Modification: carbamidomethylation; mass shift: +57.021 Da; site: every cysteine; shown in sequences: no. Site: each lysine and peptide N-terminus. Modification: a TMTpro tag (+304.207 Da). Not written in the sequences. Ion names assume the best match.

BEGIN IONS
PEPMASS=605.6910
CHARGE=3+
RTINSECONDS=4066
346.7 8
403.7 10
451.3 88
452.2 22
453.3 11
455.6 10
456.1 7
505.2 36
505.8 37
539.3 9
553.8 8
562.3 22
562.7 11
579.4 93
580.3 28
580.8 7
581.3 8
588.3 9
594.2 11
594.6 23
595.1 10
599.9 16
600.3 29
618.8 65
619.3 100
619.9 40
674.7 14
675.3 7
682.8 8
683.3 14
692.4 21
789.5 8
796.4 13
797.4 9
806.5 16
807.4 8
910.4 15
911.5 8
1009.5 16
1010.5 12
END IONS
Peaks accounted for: {"b9^2+": 619.3, "y2": 579.4, "y1": 451.3, "b7^2+": 505.8, "y2 iso1": 580.3, "y1 iso1": 452.2, "y3": 692.4, "y4": 806.5, "b7": 1009.5, "precursor-H2O^3+": 599.9, "b6": 910.4, "b4": 683.3, "b5": 796.4, "b7 iso1": 1010.5, "b8^2+": 562.7, "y4^2+": 403.7, "b6^2+": 455.6, "b2": 539.3, "y3^2+": 346.7, "y4-NH3": 789.5, "b10^2+": 682.8, "y4 iso1": 807.4, "b6 iso1": 911.5, "y3-NH3": 675.3}
Peptide candidates:
- YASGINVNLQK [high, 99%]
Modified residues: only the fixed ones
Formula: C69[13C]14H137N17[15N]4O23
Calculated mass: 1814.0547 Da
Precursor mass error: -2.0 ppm
Matched intensity: 65%
Protein match: Transmembrane protein 131-like (TMEM131L, A2VDJ0)
Position in protein: 1034-1044
Neutral mass: 1814.051 Da
Order taken from the database: Y1-A2, S3-G4

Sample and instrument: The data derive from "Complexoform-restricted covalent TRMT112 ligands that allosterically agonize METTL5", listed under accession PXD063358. Sample: Homo sapiens. Sample details: strain: Ramos; material: cells; extract: streptavidin enrichment of probe-labelled proteins (protein-directed ABPP); method: TMT multiplex, MS3, Orbitrap; multiplexed conditions: DMSO or competitors FWG-1A, FWG-1B, FWG-2A, FWG-2B (50 µM, 3 h) followed by alkyne probes FWG-3A, FWG-3B, FWG-4A, FWG-4B (10 µM, 1 h); fraction: 09. Peptides were generated by digestion with trypsin. Ions fragmented via CID. Low-resolution MS/MS; allow 0.5 m/z on fragment masses.